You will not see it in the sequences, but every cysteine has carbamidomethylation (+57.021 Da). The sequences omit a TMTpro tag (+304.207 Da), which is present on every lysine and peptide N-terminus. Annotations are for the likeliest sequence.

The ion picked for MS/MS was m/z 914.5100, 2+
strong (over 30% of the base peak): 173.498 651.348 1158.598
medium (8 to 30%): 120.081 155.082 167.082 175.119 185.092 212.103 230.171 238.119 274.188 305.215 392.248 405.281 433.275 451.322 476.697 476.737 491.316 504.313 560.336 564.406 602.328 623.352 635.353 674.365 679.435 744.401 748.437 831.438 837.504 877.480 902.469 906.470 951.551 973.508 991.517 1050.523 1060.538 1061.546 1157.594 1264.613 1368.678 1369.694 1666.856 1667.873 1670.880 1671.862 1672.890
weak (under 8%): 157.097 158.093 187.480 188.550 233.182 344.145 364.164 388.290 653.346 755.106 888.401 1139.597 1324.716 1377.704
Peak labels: 305.22 -> whole tag; 405.28 -> a1; 433.28 -> b1; 451.32 -> y1; 504.31 -> b2; 564.41 -> y2; 635.35 -> b3; 679.44 -> y3; 748.44 -> b4; 837.50 -> y5; 877.48 -> b5; 951.55 -> y6; 973.51 -> b6-H2O; 991.52 -> b6; 1264.61 -> b9; 1324.72 -> y9; 1377.70 -> b10
Proposed sequence: QAMLENASDIK (prob. 0.99)
Mods: only the fixed ones
Theoretical neutral mass: 1827.0057 Da
Species: Mus musculus
Neutral mass: 1827.005 Da
Order not shown by the fragments: A7-S8
Likely also present: SVCPGTSGFSSPNPSAASAAAQEVR/3 at m/z 913.78, with 175.12 -> y1; 274.19 -> y2; 491.32 -> b2; 602.33 -> y5; 651.35 -> b3; 744.40 -> y7; 831.44 -> y8; 902.47 -> y9; 906.47 -> b6; 1050.52 -> b8; 1060.54 -> y11; 1157.59 -> y12

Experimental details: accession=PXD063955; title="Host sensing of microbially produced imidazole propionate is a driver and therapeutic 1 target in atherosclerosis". Sample: Mus musculus. The proteins were cleaved with trypsin. Recorded with HCD fragmentation (instrument: Orbitrap Fusion).